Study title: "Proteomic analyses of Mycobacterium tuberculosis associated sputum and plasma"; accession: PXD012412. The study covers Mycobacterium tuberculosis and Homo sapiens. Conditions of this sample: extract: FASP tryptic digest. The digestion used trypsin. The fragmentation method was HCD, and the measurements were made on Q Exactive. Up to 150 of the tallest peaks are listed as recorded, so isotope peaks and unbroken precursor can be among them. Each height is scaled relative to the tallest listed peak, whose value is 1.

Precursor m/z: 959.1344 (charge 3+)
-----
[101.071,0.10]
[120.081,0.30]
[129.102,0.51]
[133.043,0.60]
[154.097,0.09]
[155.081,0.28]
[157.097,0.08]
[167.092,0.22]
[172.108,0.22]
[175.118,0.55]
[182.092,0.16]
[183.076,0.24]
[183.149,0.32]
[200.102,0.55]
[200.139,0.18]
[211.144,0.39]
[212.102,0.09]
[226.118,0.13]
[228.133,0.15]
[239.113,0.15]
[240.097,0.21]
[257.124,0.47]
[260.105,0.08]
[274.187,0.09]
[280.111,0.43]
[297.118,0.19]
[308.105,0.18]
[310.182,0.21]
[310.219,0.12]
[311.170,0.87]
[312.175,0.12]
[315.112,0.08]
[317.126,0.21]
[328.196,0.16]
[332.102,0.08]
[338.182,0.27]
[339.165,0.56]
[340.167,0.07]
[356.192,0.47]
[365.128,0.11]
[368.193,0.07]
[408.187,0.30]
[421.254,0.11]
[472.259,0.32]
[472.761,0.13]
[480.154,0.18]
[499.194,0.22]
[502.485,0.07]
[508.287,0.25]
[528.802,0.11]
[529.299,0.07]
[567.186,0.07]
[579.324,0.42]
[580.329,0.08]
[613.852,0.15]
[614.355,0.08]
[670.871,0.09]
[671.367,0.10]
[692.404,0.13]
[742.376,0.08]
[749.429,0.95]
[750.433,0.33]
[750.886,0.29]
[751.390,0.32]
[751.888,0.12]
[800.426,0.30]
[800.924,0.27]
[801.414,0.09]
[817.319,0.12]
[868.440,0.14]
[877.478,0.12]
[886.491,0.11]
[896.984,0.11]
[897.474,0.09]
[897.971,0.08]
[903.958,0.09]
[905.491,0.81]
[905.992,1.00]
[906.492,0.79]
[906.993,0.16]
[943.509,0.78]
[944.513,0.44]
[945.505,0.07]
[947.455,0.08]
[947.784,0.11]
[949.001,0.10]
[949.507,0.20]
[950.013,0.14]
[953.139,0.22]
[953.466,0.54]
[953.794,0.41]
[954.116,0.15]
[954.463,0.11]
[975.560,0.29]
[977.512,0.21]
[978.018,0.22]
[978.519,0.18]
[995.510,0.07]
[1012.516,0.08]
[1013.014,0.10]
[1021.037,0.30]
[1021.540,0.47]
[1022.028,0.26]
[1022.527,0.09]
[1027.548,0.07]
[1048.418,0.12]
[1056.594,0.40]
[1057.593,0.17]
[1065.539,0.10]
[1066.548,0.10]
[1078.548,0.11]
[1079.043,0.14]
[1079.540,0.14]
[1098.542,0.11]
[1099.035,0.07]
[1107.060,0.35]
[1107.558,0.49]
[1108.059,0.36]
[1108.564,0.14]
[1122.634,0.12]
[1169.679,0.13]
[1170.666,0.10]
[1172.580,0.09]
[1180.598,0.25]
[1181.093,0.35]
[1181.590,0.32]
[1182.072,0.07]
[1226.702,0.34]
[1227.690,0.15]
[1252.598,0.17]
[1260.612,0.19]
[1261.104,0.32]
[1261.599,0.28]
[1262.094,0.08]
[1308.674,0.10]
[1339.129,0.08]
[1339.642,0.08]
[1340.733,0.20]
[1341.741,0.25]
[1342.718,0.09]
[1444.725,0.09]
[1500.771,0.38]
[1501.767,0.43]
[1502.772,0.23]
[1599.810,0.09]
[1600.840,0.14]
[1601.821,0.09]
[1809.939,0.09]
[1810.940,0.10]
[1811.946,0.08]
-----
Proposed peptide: QAGVC[Carbamidomethyl]FGDSGSPLVC[Carbamidomethyl]NGLIH[Carbamidomethyl]GIASFVR [0.90]
Intensity explained: 79%; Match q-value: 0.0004; Species: Homo sapiens; Neutral mass: 2874.381 Da; Order not shown by the fragments: Q1-A2, P12-L13
Peaks accounted for: 101.071: a1; 120.081: F immonium; 129.102: internal GV-28; 133.043: C(cam) immonium; 157.097: internal GV; 172.108: a2; 175.118: y1; 182.092: b2-18; 183.076: b2-17; 183.149: internal PL-28; 200.102: b2; 211.144: internal PL; 228.133: internal AGV; 239.113: b3-18; 240.097: b3-17; 257.124: b3; 260.105: internal VC[Carbamidomethyl]; 274.187: y2; 280.111: internal C[Carbamidomethyl]F-28; 308.105: internal C[Carbamidomethyl]F; 317.126: internal GVC[Carbamidomethyl]; 328.196: a4; 332.102: internal C[Carbamidomethyl]NG; 338.182: b4-18; 339.165: b4-17; 340.167: b4-17 M+1; 356.192: b4; 365.128: internal C[Carbamidomethyl]FG; 421.254: y3; 472.259: y8^2+; 472.761: y8^2+ M+1; 480.154: internal C[Carbamidomethyl]FGD; 499.194: b5-17; 508.287: y4; 528.802: y9^2+; 529.299: y9^2+ M+1; 579.324: y5; 580.329: y5 M+1; 613.852: y11^2+; 614.355: y11^2+ M+1; 670.871: y12^2+; 671.367: y12^2+ M+1; 692.404: y6; 742.376: y13-17^2+; 749.429: y7; 750.433: y7 M+1; 750.886: y13^2+; 751.390: y13^2+ M+1; 751.888: y13^2+ M+2; 800.426: y14^2+; 800.924: y14^2+ M+1; 817.319: b8-18; 896.984: y16-17^2+; 905.491: y16^2+; 905.992: y16^2+ M+1; 906.492: y16^2+ M+2; 906.993: y16^2+ M+3; 943.509: y8; 944.513: y8 M+1; 949.001: y17^2+; 949.507: y17^2+ M+1; 950.013: y17^2+ M+2; 953.139: precursor-18^3+; 953.466: precursor-17^3+; 953.794: precursor-17^3+ M+1; 977.512: y18^2+; 978.018: y18^2+ M+1; 978.519: y18^2+ M+2; 1012.516: y19-17^2+; 1013.014: y19-17^2+ M+1; 1021.037: y19^2+; 1021.540: y19^2+ M+1; 1048.418: b11-18; 1056.594: y9; 1057.593: y9 M+1; 1078.548: y20^2+; 1079.043: y20^2+ M+1; 1079.540: y20^2+ M+2; 1098.542: y21-17^2+; 1099.035: y21-17^2+ M+1; 1107.060: y21^2+; 1107.558: y21^2+ M+1; 1108.059: y21^2+ M+2; 1108.564: y21^2+ M+3; 1169.679: y10; 1180.598: y22^2+; 1181.093: y22^2+ M+1; 1181.590: y22^2+ M+2; 1226.702: y11; 1260.612: y23^2+; 1261.104: y23^2+ M+1; 1261.599: y23^2+ M+2; 1262.094: y23^2+ M+3; 1340.733: y12; 1341.741: y12 M+1; 1500.771: y13; 1501.767: y13 M+1; 1502.772: y13 M+2